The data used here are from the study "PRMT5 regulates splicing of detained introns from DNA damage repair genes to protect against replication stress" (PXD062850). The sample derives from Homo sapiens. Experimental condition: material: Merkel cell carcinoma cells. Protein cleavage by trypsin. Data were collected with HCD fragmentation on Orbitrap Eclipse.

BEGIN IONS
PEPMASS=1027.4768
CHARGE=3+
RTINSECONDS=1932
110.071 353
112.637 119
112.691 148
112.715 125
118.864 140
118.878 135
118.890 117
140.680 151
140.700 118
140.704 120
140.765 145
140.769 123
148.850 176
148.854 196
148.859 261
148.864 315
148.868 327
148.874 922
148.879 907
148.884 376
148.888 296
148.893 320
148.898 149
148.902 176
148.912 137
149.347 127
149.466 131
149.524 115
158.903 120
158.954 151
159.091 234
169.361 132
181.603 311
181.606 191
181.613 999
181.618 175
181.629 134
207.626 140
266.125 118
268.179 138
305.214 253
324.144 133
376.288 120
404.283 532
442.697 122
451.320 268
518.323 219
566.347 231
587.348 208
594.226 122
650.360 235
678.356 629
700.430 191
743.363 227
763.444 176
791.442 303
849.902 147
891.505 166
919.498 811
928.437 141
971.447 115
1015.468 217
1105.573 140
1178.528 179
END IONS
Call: [TMTpro]-VNC[Carbamidomethyl]IQWHQDSGC[Carbamidomethyl]LYSC[Carbamidomethyl]SDDK[TMTpro] (99%)
Modified residues: a TMTpro tag on the N-terminus, carbamidomethylation on C3, carbamidomethylation on C12, carbamidomethylation on C16 and a TMTpro tag on K20
Molecular formula: C117[13C]14H200N32[15N]4O43S3
Calculated monoisotopic mass: 3079.4083 Da
Precursor mass error: +0.1 ppm
Bonds covered: 12 of 19
Source protein: WD repeat-containing protein 43 (WDR43, Q15061)
Species: Homo sapiens
Residues the ladder does not order: H7-D9, S10-L13, C16-D18
Interpreted peaks: b5 919.498, b3 678.356, b1 404.283, imm H 110.071, b4 791.442, y1 451.320, tag ion 305.214, a3 650.360, imm W 159.091, y2 566.347, b9^2+ 743.363, b2 518.323, y6 1015.468, y7 1178.528, a4 763.444, a5 891.505, y5 928.437, b6 1105.573, a1 376.288